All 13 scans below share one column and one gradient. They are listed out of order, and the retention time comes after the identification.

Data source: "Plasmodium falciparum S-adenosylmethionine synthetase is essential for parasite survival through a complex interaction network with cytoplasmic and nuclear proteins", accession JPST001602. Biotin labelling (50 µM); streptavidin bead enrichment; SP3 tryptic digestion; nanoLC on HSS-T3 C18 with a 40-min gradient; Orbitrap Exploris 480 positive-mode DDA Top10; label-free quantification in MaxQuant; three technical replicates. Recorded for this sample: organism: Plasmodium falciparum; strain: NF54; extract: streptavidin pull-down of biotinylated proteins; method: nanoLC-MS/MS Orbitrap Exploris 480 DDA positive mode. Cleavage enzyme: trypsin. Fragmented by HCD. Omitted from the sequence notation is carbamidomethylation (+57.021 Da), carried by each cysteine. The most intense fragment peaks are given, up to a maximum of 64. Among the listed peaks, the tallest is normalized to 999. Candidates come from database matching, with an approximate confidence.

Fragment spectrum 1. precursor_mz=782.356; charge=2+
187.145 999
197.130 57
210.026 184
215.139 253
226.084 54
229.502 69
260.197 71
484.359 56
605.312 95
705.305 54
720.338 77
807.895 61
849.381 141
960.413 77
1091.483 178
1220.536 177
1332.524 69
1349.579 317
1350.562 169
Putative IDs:
- TIEENQEDTDEIK, 0.99
Ion assignments: {"y(2)": 260.197, "y(5)": 605.312, "y(6)": 720.338, "y(7)": 849.381, "y(9)": 1091.483, "y(10)": 1220.536, "y(11)": 1349.579, "b(2)": 215.139, "y(8)-NH3": 960.413, "b(2)-H2O": 197.130, "a(2)": 187.145}
Retention time: 17.9 min

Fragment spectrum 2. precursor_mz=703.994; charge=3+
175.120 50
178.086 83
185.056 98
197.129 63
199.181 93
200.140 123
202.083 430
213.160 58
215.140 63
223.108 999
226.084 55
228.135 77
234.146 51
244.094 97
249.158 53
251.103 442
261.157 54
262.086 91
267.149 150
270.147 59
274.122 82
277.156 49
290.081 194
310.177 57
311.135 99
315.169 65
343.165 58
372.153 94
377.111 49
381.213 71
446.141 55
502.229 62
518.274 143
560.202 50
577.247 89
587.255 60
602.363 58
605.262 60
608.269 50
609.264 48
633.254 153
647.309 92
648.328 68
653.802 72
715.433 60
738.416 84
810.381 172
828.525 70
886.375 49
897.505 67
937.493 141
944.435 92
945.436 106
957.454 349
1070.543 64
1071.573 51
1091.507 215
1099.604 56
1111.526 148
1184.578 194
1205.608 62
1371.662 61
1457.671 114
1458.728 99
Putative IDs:
- SYICESSVNIFYEHFSK, 0.99
Ion assignments: {"y(2)": 234.146, "y(3)": 381.213, "y(4)": 518.274, "y(5)": 647.309, "y(6)": 810.381, "y(7)": 957.454, "y(8)": 1070.543, "y(9)": 1184.578, "b(2)": 251.103, "a(2)": 223.108, "int(CES)": 377.111}
Retention time: 33.6 min

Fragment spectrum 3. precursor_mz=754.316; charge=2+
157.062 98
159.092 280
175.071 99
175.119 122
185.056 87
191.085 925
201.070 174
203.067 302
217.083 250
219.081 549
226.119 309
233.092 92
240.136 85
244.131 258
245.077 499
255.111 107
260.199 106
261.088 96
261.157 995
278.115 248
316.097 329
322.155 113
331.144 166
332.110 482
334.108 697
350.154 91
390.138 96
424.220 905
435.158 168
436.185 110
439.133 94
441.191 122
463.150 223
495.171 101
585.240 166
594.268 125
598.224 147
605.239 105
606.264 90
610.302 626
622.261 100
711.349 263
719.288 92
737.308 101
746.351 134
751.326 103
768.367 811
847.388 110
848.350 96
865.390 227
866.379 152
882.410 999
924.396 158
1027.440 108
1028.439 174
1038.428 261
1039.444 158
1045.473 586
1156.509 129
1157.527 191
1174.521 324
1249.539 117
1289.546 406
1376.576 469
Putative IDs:
- MSDEYNGTWYNK, 0.99
Ion assignments: {"y(2)": 261.157, "y(3)": 424.220, "y(4)": 610.302, "y(5)": 711.349, "y(6)": 768.367, "y(7)": 882.410, "y(8)": 1045.473, "y(9)": 1174.521, "y(10)": 1289.546, "y(11)": 1376.576, "b(2)": 219.081, "b(3)": 334.108, "b(4)": 463.150, "y(2)-NH3": 244.131, "y(7)-NH3": 865.390, "y(9)-H2O": 1156.509, "b(2)-H2O": 201.070, "b(3)-H2O": 316.097, "a(2)": 191.085, "a(4)": 435.158, "int(SD-CO)": 175.071, "int(SD-H2O)": 185.056, "int(SD)": 203.067, "int(DE-CO)": 217.083, "int(DE)": 245.077, "int(YN)": 278.115, "int(WY-CO)": 322.155, "int(SDE)": 332.110, "int(WY)": 350.154, "int(YNGT)": 436.185, "int(SDEY)": 495.171, "imm(W)": 159.092}
Retention time: 22.6 min

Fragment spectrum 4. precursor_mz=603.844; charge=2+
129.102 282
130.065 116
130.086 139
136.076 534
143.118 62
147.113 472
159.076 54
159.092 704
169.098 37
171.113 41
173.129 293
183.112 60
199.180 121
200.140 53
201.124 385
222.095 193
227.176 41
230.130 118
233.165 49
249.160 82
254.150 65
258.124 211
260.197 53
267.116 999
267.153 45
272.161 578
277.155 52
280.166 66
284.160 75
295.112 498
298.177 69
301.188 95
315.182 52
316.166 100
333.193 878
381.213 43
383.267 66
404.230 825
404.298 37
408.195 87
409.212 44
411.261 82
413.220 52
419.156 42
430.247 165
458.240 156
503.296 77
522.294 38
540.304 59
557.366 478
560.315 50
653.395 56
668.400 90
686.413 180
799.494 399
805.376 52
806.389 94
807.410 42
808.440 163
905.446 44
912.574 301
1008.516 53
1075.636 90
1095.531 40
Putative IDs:
- MYIIEPSLIK, 0.99
Ion assignments: {"y(1)": 147.113, "y(2)": 260.197, "y(5)": 557.366, "y(6)": 686.413, "y(7)": 799.494, "y(8)": 912.574, "y(9)": 1075.636, "b(2)": 295.112, "b(3)": 408.195, "y(1)-H2O": 129.102, "y(1)-NH3": 130.086, "y(6)-H2O": 668.400, "a(2)": 267.116, "int(PSL-H2O)": 280.166, "int(PSL)": 298.177, "int(PSLI)": 411.261, "imm(Y)": 136.076}
Retention time: 35.4 min

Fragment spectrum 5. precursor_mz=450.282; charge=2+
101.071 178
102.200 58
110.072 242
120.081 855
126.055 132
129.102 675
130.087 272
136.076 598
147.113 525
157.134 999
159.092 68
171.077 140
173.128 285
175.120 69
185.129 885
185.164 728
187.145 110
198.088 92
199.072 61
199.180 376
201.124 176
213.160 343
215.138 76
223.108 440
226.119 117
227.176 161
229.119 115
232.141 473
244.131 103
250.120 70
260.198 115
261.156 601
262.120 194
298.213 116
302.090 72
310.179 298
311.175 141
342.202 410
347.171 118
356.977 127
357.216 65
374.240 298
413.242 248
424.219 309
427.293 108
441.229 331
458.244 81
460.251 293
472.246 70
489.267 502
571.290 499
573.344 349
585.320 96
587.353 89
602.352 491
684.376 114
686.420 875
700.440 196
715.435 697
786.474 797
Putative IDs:
- IALLDINK, 0.99
Ion assignments: {"y(1)": 147.113, "y(2)": 261.156, "y(3)": 374.240, "y(4)": 489.267, "y(5)": 602.352, "y(6)": 715.435, "y(7)": 786.474, "b(2)": 185.129, "b(3)": 298.213, "y(1)-H2O": 129.102, "y(1)-NH3": 130.087, "y(2)-NH3": 244.131, "y(3)-NH3": 357.216, "y(4)-NH3": 472.246, "y(5)-NH3": 585.320, "a(2)": 157.134, "int(LLD)": 342.202, "int(ALLD)": 413.242}
Retention time: 30.6 min

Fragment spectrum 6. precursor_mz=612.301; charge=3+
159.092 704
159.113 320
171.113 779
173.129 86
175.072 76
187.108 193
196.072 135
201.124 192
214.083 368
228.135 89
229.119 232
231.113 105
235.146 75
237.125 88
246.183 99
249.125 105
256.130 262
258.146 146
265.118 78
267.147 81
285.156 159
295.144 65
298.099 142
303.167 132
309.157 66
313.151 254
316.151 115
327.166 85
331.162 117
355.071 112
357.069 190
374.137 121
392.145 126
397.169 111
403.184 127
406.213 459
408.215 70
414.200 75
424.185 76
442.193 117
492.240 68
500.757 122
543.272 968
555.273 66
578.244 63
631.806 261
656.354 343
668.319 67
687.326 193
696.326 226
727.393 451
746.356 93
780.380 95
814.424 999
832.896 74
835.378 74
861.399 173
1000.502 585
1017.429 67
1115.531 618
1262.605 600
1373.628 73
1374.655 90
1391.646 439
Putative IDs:
- IGSSVEFDWSAIHCVK, 0.99
Ion assignments: {"y(2)": 246.183, "y(3)": 406.213, "y(4)": 543.272, "y(5)": 656.354, "y(6)": 727.393, "y(7)": 814.424, "y(8)": 1000.502, "y(8)++": 500.757, "y(9)": 1115.531, "y(10)": 1262.605, "y(10)++": 631.806, "y(11)": 1391.646, "y(11)++": 696.326, "y(14)++": 832.896, "y(15)++": 861.399, "b(2)": 171.113, "b(3)": 258.146, "b(8)": 835.378, "y(8)-NH3++": 492.240, "y(11)-H2O": 1373.628, "y(11)-H2O++": 687.326, "y(13)-H2O++": 780.380, "b(4)-H2O": 327.166, "b(6)-H2O": 555.273, "int(SV-CO)": 159.113, "int(SS)": 175.072, "int(SV)": 187.108, "int(VE-CO)": 201.124, "int(VE)": 229.119, "int(HC)": 298.099, "int(SVE)": 316.151, "int(GSSV)": 331.162, "int(EFD-H2O)": 374.137, "int(EFD)": 392.145, "int(HCV)": 397.169, "int(SSVE)": 403.184, "imm(W)": 159.092}
Retention time: 31.9 min

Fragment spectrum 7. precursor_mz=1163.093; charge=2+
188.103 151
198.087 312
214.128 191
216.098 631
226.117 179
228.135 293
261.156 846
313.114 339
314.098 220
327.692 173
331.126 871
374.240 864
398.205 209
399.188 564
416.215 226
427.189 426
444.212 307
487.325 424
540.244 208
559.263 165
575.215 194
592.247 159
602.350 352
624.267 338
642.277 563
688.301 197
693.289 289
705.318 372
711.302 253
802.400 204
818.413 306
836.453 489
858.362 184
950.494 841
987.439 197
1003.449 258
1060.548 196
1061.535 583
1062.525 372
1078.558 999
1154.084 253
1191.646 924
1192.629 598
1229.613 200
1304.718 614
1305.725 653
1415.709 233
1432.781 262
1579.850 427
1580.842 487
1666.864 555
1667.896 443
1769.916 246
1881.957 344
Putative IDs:
- QSDINTSFQLIQNSFDILNK, 0.99
Ion assignments: {"y(2)": 261.156, "y(3)": 374.240, "y(4)": 487.325, "y(5)": 602.350, "y(7)": 836.453, "y(8)": 950.494, "y(9)": 1078.558, "y(10)": 1191.646, "y(11)": 1304.718, "y(12)": 1432.781, "y(13)": 1579.850, "y(14)": 1666.864, "y(16)": 1881.957, "b(2)": 216.098, "b(3)": 331.126, "b(4)": 444.212, "y(9)-H2O": 1060.548, "y(9)-NH3": 1061.535, "b(2)-H2O": 198.087, "b(3)-H2O": 313.114, "b(3)-NH3": 314.098, "b(4)-NH3": 427.189, "b(5)-H2O": 540.244, "b(6)-NH3": 642.277, "b(9)-H2O": 1003.449, "b(11)-H2O": 1229.613, "a(2)": 188.103, "a(4)": 416.215, "p-H2O++": 1154.084, "int(IN)": 228.135, "y(11) iso1": 1305.725, "y(13) iso1": 1580.842}
Retention time: 44.6 min

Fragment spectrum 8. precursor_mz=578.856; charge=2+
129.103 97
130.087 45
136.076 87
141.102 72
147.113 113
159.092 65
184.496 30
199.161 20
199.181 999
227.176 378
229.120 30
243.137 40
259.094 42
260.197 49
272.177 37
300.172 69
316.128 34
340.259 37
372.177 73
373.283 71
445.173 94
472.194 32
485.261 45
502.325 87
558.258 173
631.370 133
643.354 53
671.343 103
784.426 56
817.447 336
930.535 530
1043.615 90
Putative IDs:
- IILWEELIK, 0.99
Ion assignments: {"y(1)": 147.113, "y(2)": 260.197, "y(3)": 373.283, "y(4)": 502.325, "y(5)": 631.370, "y(6)": 817.447, "y(7)": 930.535, "y(8)": 1043.615, "b(2)": 227.176, "b(3)": 340.259, "b(6)": 784.426, "y(1)-H2O": 129.103, "y(1)-NH3": 130.087, "a(2)": 199.181, "int(EE)": 259.094, "int(LW-CO)": 272.177, "int(LW)": 300.172, "int(WE)": 316.128, "int(EEL)": 372.177, "int(WEE)": 445.173, "int(EELI)": 485.261, "int(LWEE)": 558.258, "imm(W)": 159.092}
Retention time: 41.7 min

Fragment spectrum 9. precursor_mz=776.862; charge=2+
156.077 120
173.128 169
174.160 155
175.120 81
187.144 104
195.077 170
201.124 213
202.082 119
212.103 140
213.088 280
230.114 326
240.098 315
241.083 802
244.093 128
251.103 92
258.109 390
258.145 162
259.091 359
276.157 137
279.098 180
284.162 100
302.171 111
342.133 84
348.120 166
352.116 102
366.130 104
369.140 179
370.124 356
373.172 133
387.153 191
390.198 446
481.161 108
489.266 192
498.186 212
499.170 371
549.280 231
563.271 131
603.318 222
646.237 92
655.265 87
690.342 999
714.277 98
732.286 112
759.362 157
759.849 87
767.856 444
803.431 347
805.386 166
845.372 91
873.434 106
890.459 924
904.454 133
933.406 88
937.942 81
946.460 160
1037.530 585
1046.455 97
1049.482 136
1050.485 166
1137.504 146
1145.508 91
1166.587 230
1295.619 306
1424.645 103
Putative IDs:
- QEEEFSISNVNEK, 0.99
Ion assignments: {"y(2)": 276.157, "y(3)": 390.198, "y(4)": 489.266, "y(5)": 603.318, "y(6)": 690.342, "y(7)": 803.431, "y(8)": 890.459, "y(9)": 1037.530, "y(10)": 1166.587, "y(11)": 1295.619, "y(12)": 1424.645, "b(2)": 258.109, "b(3)": 387.153, "y(2)-H2O": 258.145, "y(3)-NH3": 373.172, "y(8)-NH3": 873.434, "b(2)-H2O": 240.098, "b(2)-NH3": 241.083, "b(3)-H2O": 369.140, "b(3)-NH3": 370.124, "b(4)-H2O": 498.186, "b(4)-NH3": 499.170, "b(5)-NH3": 646.237, "b(6)-H2O": 732.286, "b(7)-H2O": 845.372, "b(9)-H2O": 1046.455, "b(10)-H2O": 1145.508, "a(2)": 230.114, "p-H2O++": 767.856, "int(SI-CO)": 173.128, "int(SI)": 201.124, "int(SN)": 202.082, "int(NE)": 244.093, "int(EE)": 259.091}
Retention time: 24.0 min

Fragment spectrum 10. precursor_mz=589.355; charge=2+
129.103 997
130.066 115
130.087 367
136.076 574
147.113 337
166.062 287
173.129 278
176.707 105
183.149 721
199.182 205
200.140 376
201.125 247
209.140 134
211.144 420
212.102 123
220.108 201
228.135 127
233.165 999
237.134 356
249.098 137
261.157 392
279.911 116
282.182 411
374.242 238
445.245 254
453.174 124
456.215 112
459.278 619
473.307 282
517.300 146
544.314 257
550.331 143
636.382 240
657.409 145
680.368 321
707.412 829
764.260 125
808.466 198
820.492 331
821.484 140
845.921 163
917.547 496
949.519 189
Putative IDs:
- FLPLAYVLNK, 0.99
Ion assignments: {"y(1)": 147.113, "y(3)": 374.242, "y(4)": 473.307, "y(5)": 636.382, "y(6)": 707.412, "y(7)": 820.492, "y(8)++": 459.278, "b(2)": 261.157, "b(8)": 917.547, "y(1)-H2O": 129.103, "y(1)-NH3": 130.087, "a(2)": 233.165, "int(LP-CO)": 183.149, "int(LN-CO)": 200.140, "int(LP)": 211.144, "int(LN)": 228.135, "int(PLA)": 282.182, "int(PLAY)": 445.245, "int(PLAYV)": 544.314, "imm(Y)": 136.076}
Retention time: 40.1 min

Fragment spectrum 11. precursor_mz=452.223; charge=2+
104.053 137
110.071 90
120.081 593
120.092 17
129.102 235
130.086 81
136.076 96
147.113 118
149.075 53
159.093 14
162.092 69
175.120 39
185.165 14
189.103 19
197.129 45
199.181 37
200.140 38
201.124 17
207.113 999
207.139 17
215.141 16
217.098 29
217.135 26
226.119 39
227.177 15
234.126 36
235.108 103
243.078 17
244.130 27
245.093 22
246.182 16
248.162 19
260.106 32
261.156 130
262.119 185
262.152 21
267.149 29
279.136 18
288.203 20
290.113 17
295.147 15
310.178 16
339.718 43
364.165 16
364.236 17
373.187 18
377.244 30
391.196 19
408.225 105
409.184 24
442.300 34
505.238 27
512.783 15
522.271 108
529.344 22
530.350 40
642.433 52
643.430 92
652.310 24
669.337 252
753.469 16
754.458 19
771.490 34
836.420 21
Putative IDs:
- SFFNFNK, 0.99
Ion assignments: {"y(1)": 147.113, "y(2)": 261.156, "y(3)": 408.225, "y(4)": 522.271, "y(5)": 669.337, "b(2)": 235.108, "y(1)-H2O": 129.102, "y(1)-NH3": 130.086, "y(2)-NH3": 244.130, "y(3)-NH3": 391.196, "y(4)-NH3": 505.238, "y(5)-NH3": 652.310, "b(2)-H2O": 217.098, "b(3)-H2O": 364.165, "a(2)": 207.113, "int(FN-CO)": 234.126, "int(FN)": 262.119, "int(FF-CO)": 267.149, "int(FF)": 295.147, "imm(F)": 120.081}
Retention time: 29.9 min

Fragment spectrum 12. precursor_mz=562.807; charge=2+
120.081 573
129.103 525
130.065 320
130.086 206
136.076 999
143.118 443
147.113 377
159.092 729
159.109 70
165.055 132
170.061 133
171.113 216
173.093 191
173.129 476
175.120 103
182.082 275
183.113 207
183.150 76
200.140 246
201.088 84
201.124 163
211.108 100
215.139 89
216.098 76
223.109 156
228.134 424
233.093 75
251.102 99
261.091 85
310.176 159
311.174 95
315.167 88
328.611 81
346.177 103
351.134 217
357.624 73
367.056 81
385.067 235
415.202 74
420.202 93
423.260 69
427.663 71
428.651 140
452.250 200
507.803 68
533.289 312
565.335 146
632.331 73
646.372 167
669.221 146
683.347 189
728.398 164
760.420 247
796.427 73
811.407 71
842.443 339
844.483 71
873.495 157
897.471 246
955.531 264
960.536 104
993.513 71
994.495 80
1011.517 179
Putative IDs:
- INTLMELYK, 0.99
Ion assignments: {"y(1)": 147.113, "y(2)": 310.176, "y(3)": 423.260, "y(5)": 683.347, "y(6)": 796.427, "y(7)": 897.471, "y(8)": 1011.517, "b(2)": 228.134, "y(1)-H2O": 129.103, "y(1)-NH3": 130.086, "y(8)-H2O": 993.513, "y(8)-NH3": 994.495, "b(2)-NH3": 211.108, "b(3)-H2O": 311.174, "a(2)": 200.140, "int(TLM)": 346.177, "imm(Y)": 136.076}
Retention time: 31.3 min

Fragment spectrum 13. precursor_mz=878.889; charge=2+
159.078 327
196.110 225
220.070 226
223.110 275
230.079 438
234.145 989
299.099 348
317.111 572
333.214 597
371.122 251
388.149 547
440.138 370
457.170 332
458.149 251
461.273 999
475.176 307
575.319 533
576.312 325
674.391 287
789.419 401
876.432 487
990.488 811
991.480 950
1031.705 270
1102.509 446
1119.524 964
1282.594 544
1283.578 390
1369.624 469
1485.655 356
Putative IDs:
- ASNDSYENSDVNGAVSK, 0.99
Ion assignments: {"y(2)": 234.145, "y(3)": 333.214, "y(5)": 461.273, "y(6)": 575.319, "y(7)": 674.391, "y(8)": 789.419, "y(9)": 876.432, "y(10)": 990.488, "y(11)": 1119.524, "y(12)": 1282.594, "y(13)": 1369.624, "b(2)": 159.078, "b(4)": 388.149, "b(5)": 475.176, "y(11)-NH3": 1102.509, "b(4)-NH3": 371.122, "b(5)-H2O": 457.170, "b(5)-NH3": 458.149, "int(ND)": 230.079, "int(SND-H2O)": 299.099, "int(SND)": 317.111}
Retention time: 16.7 min